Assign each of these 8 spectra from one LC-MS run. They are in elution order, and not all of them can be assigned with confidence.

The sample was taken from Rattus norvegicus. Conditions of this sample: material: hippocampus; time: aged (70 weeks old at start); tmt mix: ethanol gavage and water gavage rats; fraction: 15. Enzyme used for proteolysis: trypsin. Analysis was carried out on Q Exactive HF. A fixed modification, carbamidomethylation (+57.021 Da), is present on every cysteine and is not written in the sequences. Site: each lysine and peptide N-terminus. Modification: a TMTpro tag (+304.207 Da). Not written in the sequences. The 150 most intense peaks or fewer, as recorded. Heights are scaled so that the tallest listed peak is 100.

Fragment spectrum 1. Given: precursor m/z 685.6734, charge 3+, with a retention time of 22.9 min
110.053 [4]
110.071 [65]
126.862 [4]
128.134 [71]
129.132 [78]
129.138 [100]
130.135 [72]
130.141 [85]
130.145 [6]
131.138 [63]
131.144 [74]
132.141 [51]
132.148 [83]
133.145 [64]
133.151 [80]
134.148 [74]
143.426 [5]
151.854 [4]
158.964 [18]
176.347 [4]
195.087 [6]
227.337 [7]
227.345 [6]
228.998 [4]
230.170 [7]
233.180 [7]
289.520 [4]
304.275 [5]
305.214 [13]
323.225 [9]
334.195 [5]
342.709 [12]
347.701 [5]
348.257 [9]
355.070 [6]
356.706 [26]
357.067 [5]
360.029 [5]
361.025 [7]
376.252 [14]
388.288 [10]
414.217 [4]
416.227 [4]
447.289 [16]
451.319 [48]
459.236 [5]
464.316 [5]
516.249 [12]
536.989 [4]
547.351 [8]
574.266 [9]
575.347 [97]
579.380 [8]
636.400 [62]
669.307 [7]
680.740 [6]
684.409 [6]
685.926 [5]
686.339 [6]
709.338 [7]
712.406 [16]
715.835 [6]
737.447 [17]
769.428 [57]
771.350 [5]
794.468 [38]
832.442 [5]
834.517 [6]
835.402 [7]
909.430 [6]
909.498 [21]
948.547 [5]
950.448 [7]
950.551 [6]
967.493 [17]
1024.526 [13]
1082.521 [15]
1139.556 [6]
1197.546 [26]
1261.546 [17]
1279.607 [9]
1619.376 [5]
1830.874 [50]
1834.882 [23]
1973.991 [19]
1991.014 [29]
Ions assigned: nothing assigned
Possible identities: no peptide assigned

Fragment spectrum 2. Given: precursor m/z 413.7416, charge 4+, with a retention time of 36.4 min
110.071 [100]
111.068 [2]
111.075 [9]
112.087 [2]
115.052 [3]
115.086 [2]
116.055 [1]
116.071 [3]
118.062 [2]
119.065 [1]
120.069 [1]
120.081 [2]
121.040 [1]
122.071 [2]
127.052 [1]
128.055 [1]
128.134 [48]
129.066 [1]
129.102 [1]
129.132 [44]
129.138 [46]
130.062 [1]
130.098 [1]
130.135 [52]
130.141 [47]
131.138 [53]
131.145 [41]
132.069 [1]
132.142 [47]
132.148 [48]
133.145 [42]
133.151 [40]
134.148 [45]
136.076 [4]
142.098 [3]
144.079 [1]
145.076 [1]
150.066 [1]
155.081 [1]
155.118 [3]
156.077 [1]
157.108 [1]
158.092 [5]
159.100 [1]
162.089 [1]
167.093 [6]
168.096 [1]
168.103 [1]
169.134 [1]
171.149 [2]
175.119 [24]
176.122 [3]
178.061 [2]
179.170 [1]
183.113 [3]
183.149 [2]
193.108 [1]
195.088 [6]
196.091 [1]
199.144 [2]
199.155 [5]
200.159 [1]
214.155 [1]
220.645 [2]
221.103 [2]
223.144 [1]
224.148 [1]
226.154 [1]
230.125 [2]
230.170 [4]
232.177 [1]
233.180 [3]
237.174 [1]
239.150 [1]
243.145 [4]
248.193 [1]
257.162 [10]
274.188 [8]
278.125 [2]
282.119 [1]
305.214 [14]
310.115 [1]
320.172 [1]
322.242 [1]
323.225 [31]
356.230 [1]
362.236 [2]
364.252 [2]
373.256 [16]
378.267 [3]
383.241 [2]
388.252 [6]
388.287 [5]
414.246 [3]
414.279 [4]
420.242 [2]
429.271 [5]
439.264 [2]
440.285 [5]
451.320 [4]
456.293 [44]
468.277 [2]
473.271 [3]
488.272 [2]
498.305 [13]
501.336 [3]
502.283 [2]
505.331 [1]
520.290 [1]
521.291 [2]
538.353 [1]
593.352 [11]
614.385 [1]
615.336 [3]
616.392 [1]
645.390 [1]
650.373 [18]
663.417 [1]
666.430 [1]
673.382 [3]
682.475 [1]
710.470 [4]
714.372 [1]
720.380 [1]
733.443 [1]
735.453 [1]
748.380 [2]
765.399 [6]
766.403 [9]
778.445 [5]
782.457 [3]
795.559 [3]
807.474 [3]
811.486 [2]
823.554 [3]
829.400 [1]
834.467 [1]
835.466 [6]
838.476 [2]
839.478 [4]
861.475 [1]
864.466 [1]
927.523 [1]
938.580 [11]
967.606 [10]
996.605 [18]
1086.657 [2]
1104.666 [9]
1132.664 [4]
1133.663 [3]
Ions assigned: nothing assigned
Possible identities: unassigned

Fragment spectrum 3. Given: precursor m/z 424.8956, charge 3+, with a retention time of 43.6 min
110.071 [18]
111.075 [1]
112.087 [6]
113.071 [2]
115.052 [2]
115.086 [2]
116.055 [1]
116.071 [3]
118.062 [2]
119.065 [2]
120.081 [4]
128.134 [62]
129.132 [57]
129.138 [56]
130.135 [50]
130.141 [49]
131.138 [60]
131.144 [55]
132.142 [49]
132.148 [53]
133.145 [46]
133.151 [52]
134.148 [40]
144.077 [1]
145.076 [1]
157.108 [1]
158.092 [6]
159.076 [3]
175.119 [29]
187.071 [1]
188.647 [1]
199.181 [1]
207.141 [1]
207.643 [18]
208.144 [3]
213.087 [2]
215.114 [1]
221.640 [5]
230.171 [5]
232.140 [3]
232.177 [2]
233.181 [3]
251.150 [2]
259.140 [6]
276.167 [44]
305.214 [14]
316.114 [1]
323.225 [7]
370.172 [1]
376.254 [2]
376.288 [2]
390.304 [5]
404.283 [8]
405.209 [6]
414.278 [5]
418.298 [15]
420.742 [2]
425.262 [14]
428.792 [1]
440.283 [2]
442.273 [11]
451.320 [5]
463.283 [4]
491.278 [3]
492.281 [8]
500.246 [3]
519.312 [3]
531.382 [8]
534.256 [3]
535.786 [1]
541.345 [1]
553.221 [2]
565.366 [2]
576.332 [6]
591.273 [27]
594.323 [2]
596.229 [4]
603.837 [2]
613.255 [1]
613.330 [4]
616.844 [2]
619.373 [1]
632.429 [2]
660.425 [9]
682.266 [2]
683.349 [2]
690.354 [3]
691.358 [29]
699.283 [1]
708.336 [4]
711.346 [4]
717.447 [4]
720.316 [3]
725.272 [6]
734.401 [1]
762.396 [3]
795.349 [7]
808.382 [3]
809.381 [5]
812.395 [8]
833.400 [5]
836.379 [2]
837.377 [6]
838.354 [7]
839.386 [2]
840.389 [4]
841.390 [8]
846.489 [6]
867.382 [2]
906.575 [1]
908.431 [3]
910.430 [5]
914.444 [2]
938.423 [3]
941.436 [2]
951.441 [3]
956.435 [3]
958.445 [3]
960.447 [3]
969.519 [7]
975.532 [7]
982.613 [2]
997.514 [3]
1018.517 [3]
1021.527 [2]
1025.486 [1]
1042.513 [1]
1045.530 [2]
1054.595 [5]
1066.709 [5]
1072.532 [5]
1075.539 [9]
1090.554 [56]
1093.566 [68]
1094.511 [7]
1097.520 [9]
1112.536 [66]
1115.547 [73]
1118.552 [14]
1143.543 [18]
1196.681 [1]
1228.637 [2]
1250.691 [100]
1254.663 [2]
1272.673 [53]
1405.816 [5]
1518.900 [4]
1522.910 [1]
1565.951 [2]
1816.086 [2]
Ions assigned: nothing assigned
Possible identities: not identified

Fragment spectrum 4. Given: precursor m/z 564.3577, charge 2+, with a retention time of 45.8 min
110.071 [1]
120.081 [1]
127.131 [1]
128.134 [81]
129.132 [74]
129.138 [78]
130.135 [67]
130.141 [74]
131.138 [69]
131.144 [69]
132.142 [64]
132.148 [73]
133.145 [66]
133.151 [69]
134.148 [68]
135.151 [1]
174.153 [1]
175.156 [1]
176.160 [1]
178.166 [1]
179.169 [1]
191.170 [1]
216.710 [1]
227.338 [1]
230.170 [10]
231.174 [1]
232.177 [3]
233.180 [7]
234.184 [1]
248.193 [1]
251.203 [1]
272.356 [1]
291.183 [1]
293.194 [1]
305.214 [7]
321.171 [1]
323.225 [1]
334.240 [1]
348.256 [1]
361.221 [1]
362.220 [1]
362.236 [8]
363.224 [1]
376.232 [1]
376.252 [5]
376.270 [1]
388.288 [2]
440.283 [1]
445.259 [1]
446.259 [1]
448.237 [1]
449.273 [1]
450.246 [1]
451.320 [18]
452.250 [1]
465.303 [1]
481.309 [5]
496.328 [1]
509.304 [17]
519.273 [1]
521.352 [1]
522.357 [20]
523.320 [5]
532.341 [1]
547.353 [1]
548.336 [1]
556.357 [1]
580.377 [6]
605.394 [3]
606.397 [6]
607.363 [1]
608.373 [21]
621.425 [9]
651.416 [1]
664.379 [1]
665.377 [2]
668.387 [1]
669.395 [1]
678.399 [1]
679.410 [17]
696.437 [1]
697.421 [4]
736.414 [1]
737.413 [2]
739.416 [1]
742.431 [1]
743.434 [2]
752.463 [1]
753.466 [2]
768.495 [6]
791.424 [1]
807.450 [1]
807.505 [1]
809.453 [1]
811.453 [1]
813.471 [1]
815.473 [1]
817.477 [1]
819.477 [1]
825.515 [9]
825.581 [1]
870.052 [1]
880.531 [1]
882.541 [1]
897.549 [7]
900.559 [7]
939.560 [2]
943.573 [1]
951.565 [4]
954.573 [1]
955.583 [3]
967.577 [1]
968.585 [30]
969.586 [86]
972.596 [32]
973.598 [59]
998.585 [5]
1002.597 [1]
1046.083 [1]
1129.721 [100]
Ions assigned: nothing assigned
Possible identities: unknown

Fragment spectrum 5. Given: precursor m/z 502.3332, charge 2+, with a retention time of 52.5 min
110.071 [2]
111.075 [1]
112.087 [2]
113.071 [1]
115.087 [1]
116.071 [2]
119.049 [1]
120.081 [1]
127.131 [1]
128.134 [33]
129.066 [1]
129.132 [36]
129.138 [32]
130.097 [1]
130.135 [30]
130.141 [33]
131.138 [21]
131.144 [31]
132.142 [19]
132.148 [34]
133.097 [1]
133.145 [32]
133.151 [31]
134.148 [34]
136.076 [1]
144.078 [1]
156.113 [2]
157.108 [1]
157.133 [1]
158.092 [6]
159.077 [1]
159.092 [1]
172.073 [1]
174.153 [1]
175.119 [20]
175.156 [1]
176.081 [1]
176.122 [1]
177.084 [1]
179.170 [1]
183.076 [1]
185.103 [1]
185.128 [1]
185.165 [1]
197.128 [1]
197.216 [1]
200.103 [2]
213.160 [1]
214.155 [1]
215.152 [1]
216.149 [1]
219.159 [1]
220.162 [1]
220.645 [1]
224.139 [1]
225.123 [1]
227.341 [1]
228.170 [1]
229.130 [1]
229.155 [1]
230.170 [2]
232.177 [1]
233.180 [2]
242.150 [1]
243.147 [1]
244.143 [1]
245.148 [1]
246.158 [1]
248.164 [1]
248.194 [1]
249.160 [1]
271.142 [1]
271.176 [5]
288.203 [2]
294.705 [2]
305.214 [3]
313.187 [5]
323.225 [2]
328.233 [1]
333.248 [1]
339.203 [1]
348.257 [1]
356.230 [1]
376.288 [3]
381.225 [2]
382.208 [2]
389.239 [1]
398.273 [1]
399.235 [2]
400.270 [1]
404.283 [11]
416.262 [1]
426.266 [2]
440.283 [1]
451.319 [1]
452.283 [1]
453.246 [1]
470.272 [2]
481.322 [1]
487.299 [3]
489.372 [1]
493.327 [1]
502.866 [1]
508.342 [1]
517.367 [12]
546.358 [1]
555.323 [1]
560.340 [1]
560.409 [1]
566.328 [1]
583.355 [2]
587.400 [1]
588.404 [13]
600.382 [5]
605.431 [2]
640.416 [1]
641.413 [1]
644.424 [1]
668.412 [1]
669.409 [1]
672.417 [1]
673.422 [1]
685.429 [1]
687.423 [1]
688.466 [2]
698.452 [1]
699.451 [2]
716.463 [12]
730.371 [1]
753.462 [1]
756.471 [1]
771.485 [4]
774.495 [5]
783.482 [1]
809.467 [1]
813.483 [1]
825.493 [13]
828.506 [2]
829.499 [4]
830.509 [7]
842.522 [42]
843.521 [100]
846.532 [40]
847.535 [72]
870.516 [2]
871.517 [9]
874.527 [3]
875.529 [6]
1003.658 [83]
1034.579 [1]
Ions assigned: 112.087 is immonium R-NH3; 127.131 is reporter ion; 128.134 is reporter ion; 129.132 is reporter ion; 129.138 is reporter ion; 130.135 is reporter ion; 130.141 is reporter ion; 131.138 is reporter ion; 131.144 is reporter ion; 132.142 is reporter ion; 132.148 is reporter ion; 133.145 is reporter ion; 133.151 is reporter ion; 134.148 is reporter ion; 157.108 is y1-H2O; 158.092 is y1-NH3; 175.119 is y1; 176.122 is y1 13C; 271.176 is y2-NH3; 288.203 is y2; 305.214 is tag ion; 376.288 is a1; 399.235 is y4-NH3; 404.283 is b1; 416.262 is y4; 470.272 is y5-NH3; 487.299 is y5; 489.372 is a2; 493.327 is parent-H2O^2; 517.367 is b2; 560.409 is a3; 583.355 is y6-NH3; 588.404 is b3; 600.382 is y6; 688.466 is a5; 698.452 is b5-H2O; 716.463 is b5; 1003.658 is parent
Possible identities: {"VLAAGLR": 0.80, "another sequence or form": 0.20}

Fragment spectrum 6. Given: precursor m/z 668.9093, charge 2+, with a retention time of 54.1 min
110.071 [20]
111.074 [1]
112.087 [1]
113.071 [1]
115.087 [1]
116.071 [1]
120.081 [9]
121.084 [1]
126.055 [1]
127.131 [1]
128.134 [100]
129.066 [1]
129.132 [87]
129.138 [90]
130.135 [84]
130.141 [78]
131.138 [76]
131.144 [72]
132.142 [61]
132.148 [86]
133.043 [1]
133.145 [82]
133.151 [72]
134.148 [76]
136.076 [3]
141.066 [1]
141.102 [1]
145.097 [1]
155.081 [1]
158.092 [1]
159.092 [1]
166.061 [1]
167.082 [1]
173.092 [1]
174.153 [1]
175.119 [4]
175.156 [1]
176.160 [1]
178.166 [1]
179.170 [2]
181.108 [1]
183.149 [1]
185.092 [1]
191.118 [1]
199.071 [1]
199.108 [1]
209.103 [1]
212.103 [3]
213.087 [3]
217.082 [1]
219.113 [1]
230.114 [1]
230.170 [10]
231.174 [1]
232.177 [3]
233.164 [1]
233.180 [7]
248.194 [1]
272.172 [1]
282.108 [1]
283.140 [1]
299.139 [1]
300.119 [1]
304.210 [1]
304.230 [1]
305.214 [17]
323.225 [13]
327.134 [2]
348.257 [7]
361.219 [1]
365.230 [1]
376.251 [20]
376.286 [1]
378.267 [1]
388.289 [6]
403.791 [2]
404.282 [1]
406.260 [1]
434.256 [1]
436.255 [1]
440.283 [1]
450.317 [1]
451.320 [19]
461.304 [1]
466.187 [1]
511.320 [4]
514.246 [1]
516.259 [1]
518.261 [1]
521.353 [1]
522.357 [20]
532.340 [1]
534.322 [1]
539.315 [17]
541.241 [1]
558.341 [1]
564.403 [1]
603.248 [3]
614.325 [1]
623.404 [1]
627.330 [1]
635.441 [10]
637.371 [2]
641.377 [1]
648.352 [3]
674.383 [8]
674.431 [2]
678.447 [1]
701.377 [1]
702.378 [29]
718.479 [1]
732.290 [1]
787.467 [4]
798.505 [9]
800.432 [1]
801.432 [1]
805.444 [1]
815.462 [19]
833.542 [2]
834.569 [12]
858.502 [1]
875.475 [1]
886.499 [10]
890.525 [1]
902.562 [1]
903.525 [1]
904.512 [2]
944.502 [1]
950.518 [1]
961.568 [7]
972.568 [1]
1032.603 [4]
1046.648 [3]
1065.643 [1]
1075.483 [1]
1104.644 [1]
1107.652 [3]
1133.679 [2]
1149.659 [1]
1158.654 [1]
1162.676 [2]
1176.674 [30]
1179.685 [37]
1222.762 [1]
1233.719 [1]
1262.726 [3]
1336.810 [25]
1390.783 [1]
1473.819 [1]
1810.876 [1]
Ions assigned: nothing assigned
Possible identities: unidentified

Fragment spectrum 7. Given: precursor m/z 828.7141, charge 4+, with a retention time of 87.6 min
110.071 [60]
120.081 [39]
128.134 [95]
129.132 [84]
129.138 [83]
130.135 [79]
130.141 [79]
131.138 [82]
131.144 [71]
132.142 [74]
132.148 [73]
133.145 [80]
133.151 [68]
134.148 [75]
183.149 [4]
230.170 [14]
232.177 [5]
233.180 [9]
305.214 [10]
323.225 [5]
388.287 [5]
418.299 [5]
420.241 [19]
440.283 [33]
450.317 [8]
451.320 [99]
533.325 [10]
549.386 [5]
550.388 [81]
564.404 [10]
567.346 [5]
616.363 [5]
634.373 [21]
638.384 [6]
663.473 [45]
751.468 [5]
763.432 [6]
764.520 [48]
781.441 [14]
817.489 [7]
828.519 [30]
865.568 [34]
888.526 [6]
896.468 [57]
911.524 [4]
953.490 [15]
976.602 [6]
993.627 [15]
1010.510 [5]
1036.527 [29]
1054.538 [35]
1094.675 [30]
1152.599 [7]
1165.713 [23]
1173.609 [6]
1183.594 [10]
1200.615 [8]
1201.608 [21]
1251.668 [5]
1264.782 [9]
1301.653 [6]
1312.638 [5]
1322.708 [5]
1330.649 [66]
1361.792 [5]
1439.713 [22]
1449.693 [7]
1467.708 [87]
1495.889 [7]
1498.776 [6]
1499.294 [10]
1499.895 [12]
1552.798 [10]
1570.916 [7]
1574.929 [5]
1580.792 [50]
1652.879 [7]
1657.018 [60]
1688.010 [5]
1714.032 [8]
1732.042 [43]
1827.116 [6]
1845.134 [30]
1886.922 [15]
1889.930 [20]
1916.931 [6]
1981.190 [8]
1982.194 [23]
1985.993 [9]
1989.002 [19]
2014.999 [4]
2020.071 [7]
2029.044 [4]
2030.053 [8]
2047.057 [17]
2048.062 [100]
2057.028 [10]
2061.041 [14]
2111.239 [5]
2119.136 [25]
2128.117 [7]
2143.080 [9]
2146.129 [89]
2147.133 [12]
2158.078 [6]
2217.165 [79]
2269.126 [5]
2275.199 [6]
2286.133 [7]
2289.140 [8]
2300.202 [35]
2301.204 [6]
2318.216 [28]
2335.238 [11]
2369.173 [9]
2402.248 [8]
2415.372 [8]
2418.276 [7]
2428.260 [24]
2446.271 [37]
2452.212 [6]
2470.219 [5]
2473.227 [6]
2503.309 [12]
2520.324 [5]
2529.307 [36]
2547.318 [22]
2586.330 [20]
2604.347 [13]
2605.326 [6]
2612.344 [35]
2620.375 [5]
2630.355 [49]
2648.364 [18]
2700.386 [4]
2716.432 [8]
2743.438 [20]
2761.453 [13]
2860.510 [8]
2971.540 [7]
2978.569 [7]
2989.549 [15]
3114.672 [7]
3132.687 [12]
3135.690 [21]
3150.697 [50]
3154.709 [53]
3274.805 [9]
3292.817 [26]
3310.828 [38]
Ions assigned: nothing assigned
Possible identities: no confident match

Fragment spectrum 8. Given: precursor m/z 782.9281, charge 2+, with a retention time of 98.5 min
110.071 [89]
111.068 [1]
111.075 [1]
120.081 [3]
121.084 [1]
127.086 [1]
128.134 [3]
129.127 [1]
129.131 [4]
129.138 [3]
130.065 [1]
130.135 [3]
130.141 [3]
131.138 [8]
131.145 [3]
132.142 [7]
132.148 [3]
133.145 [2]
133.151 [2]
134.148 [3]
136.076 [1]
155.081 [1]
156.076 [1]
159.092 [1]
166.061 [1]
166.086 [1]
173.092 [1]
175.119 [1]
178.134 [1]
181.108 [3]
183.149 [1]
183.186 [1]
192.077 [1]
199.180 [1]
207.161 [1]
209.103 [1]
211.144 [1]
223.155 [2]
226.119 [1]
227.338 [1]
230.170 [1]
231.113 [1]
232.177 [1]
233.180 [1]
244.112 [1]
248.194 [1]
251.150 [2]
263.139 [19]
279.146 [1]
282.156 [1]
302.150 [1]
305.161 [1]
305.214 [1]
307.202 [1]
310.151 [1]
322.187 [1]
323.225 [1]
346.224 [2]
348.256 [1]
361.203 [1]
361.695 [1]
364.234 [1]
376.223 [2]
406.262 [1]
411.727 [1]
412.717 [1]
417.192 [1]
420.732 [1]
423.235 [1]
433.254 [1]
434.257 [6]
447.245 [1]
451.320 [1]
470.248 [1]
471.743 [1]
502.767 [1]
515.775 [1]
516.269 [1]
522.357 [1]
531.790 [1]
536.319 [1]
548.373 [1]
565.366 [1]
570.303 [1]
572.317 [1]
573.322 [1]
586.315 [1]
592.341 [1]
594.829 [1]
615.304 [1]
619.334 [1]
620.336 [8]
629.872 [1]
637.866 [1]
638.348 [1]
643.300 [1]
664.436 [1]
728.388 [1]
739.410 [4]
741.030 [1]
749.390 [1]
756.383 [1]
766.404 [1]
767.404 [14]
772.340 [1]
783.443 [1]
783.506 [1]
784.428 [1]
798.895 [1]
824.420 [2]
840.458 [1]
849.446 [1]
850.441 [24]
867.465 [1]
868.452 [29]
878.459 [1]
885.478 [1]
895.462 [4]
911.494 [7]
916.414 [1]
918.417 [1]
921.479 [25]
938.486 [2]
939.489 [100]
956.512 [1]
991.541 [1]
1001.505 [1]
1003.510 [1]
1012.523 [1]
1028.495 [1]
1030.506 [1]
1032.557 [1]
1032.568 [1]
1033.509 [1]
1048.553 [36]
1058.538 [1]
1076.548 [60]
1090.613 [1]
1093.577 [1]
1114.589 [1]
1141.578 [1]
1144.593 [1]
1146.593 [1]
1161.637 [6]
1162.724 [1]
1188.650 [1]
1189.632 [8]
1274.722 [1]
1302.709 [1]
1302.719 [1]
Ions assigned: nothing assigned
Possible identities: no reliable match